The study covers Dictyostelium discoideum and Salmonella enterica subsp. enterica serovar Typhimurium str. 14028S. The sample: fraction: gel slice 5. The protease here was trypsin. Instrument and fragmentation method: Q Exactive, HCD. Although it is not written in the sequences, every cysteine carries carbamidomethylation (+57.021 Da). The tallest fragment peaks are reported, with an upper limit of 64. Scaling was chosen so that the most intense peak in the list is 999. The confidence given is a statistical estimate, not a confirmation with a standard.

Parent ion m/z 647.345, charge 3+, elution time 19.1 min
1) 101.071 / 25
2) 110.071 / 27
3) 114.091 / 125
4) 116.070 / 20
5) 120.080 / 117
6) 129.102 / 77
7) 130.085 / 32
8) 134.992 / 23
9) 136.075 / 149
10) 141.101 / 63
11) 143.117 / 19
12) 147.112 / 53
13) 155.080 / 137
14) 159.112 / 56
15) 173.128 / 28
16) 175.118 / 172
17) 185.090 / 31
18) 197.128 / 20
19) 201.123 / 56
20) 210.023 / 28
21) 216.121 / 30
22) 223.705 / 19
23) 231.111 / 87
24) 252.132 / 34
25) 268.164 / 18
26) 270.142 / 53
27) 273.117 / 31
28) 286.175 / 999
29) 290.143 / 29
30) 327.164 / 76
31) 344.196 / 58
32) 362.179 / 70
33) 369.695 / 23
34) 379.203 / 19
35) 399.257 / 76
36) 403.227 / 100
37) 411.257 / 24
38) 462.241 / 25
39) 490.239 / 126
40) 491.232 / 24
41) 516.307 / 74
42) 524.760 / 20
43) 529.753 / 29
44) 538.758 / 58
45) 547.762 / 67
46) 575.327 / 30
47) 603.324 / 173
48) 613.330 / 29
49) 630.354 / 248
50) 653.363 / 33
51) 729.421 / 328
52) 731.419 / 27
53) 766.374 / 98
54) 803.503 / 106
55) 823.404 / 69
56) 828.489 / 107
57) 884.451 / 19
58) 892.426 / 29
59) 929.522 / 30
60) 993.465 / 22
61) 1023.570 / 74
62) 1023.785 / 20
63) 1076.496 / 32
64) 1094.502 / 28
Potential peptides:
- [-17.0265]-QLHQLYGSTTVVNLIDR, 99%
Formula: C86H138N24O27; Monoisotopic mass: 1939.0163 Da; Explained intensity: 43%; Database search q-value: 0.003; From protein: Phosphatidylinositol-3-phosphatase SAC1 (sac1, Q55AW9); Protein's organism: Dictyostelium discoideum; Precursor neutral mass: 1939.013 Da; Residues whose order the peaks leave open: Q1-H3, S8-T9
Annotated peaks:
1) 101.071 / 25 [imm Q]
2) 110.071 / 27 [imm H]
3) 114.091 / 125 [none]
4) 116.070 / 20 [none]
5) 120.080 / 117 [none]
6) 129.102 / 77 [none]
7) 130.085 / 32 [none]
8) 134.992 / 23 [none]
9) 136.075 / 149 [imm Y]
10) 141.101 / 63 [none]
11) 143.117 / 19 [none]
12) 147.112 / 53 [none]
13) 155.080 / 137 [none]
14) 159.112 / 56 [none]
15) 173.128 / 28 [none]
16) 175.118 / 172 [y1+]
17) 185.090 / 31 [none]
18) 197.128 / 20 [a2+]
19) 201.123 / 56 [none]
20) 210.023 / 28 [none]
21) 216.121 / 30 [none]
22) 223.705 / 19 [none]
23) 231.111 / 87 [none]
24) 252.132 / 34 [none]
25) 268.164 / 18 [none]
26) 270.142 / 53 [none]
27) 273.117 / 31 [y2-NH3+]
28) 286.175 / 999 [none]
29) 290.143 / 29 [y2+]
30) 327.164 / 76 [none]
31) 344.196 / 58 [none]
32) 362.179 / 70 [b3+]
33) 369.695 / 23 [none]
34) 379.203 / 19 [none]
35) 399.257 / 76 [none]
36) 403.227 / 100 [y3+]
37) 411.257 / 24 [none]
38) 462.241 / 25 [a4+]
39) 490.239 / 126 [b4+]
40) 491.232 / 24 [none]
41) 516.307 / 74 [y4+]
42) 524.760 / 20 [none]
43) 529.753 / 29 [none]
44) 538.758 / 58 [none]
45) 547.762 / 67 [b10-H2O++]
46) 575.327 / 30 [a5+]
47) 603.324 / 173 [b5+]
48) 613.330 / 29 [y5-NH3+]
49) 630.354 / 248 [y5+]
50) 653.363 / 33 [none]
51) 729.421 / 328 [y6+]
52) 731.419 / 27 [none]
53) 766.374 / 98 [b6+]
54) 803.503 / 106 [none]
55) 823.404 / 69 [b7+]
56) 828.489 / 107 [y7+]
57) 884.451 / 19 [none]
58) 892.426 / 29 [b8-H2O+]
59) 929.522 / 30 [y8+]
60) 993.465 / 22 [b9-H2O+]
61) 1023.570 / 74 [none]
62) 1023.785 / 20 [none]
63) 1076.496 / 32 [none]
64) 1094.502 / 28 [b10-H2O+]